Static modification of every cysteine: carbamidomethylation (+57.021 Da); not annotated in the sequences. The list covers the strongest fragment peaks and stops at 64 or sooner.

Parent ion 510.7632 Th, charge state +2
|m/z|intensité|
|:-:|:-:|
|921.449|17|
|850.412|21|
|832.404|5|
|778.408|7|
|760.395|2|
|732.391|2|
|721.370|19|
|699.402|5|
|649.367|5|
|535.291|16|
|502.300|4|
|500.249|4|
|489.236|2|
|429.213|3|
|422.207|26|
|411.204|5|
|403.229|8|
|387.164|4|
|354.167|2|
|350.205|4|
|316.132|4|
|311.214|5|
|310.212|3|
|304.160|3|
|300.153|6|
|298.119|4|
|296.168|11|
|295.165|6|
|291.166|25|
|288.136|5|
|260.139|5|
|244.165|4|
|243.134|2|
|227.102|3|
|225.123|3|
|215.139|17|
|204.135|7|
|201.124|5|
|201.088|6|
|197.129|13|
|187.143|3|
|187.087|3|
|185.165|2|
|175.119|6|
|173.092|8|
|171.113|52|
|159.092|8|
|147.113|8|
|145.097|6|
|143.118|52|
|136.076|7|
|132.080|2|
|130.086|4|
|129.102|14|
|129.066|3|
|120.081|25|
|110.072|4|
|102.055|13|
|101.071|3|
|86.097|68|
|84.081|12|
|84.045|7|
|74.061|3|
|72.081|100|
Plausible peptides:
  VAEWLMSGK (prob. 0.99)
Calculated monoisotopic mass: 1019.5110 Da; Error: +0.8 ppm; Matched intensity: 71%; Bond coverage: 8 of 8; Protein: Mitotic spindle checkpoint protein MAD2 (GL50803_00100955, A8BQB1); Position in protein: 70-78; Observed mass: 1019.512 Da; Residues whose order the peaks leave open: none
Peak assignments:
ion	m/z
y1	147.11
y2	204.14
y3	291.17
y4	422.21
y5	535.29
y6	721.37
y7	850.41
y8	921.45
b2	171.11
b3	300.15
y1-18	129.10
y1-17	130.09
y7-18	832.40
a2	143.12
AE-28 internal	173.09
AE internal	201.09
AEW internal	387.16
EWL-18 internal	411.20
EWL internal	429.21
AEWL internal	500.25
imm(V)	72.08
imm(E-18)	84.05
imm(K-17)	84.08
imm(L/I)	86.10
imm(E)	102.06
imm(W)	159.09

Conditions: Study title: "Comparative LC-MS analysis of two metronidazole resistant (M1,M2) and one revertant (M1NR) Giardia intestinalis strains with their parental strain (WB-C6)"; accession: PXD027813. The biological source of the sample is Giardia lamblia ATCC 50803. Experimental condition: material: trophozoite cells; medium: TYI-S-33; strain: WB-C6; genotype: parental, metronidazole sensitive. Proteins were cut into peptides with trypsin. Data were collected with HCD fragmentation on Q Exactive Plus.